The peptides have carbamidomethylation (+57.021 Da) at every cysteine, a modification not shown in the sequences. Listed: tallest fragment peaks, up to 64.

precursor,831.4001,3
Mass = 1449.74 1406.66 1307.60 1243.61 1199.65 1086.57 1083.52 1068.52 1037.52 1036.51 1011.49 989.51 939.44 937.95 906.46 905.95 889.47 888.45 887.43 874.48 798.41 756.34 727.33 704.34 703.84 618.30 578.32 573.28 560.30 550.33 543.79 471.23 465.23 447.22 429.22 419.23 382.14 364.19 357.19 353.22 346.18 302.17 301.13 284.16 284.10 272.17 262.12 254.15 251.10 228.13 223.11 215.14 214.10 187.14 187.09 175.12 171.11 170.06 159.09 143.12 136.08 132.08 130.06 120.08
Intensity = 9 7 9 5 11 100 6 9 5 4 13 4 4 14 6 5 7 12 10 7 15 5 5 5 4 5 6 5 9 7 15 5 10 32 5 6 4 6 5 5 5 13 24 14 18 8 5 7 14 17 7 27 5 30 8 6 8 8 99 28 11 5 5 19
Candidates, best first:
1) GIWNFTNPGVVSHNEILEM(ox)YR, very likely
Modified residues: oxidation on M19
Matched intensity: 37%
Cleavages seen: 9 of 20
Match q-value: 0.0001
Protein: Trifunctional UDP-glucose 4,6-dehydratase/UDP-4-keto-6-deoxy-D-glucose 3,5-epimerase/UDP-4-keto-L-rhamnose-reductase RHM1 (RHM1, Q9SYM5)
Location: 589-609
Precursor neutral mass: 2491.178 Da
Stretches of unproven order: G1-I2, N7-V10, S12-H13, N14-Y20
Fragment annotation: 120.08 [immonium F], 136.08 [immonium Y], 143.12 [a2], 159.09 [immonium W], 171.11 [b2], 175.12 [y1], 254.15 [int(PGV)], 353.22 [int(PGVV)], 357.19 [b3], 471.23 [b4], 618.30 [b5], 703.84 [y11 2+], 704.34 [y11 2+ isotope], 887.43 [y15 2+], 905.95 [y16-CH4SO 2+], 906.46 [y16-CH4SO 2+ isotope], 937.95 [y16 2+], 1011.49 [y17 2+], 1036.51 [y18-CH4SO 2+], 1068.52 [y18 2+], 1083.52 [y8], 1243.61 [y10-CH4SO], 1307.60 [y10], 1406.66 [y11]

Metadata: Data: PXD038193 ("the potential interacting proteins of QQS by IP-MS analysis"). The sample material stems from Arabidopsis thaliana. The sample: material: anthers; time: flower stage 12-15; genotype: QQS overexpression (35S:QQS-Flag); extract: anti-FLAG immunoprecipitation. The peptides result from digestion with trypsin. Data were collected with HCD fragmentation on LTQ.